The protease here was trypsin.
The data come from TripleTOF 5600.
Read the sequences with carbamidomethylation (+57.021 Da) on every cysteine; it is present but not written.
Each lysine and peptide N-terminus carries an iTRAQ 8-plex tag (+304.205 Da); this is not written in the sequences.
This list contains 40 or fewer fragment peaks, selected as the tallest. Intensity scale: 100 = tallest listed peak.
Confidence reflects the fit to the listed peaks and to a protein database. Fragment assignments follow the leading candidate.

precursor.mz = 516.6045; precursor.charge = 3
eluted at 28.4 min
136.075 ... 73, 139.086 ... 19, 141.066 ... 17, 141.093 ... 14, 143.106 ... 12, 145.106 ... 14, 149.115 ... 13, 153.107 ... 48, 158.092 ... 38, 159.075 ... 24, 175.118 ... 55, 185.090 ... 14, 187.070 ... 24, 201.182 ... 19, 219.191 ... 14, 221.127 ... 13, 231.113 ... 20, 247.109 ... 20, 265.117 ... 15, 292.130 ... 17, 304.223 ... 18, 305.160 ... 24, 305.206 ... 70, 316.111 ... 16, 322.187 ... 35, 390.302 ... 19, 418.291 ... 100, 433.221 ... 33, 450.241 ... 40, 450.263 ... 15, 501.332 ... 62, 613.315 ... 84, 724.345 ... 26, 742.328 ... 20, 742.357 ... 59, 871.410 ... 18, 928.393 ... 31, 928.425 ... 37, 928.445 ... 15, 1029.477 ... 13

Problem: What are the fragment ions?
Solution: [(175.118, "y1 +R"), (322.187, "y2 +F"), (450.241, "y3 +Q"), (613.315, "y4 +Y"), (742.357, "y5 +E"), (871.410, "y6 +E"), (928.425, "y7 +G"), (1029.477, "y8 +T"), (418.291, "b1 +L"), (158.092, "y1-NH3"), (305.160, "y2-NH3"), (433.221, "y3-NH3"), (724.345, "y5-H2O"), (501.332, "b2-H2O"), (390.302, "a1"), (292.130, "internal YQ"), (136.075, "imm Y")]

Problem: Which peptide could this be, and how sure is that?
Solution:
* LTTGEEYQFR (99%)

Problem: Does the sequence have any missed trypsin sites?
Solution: Zero missed sites.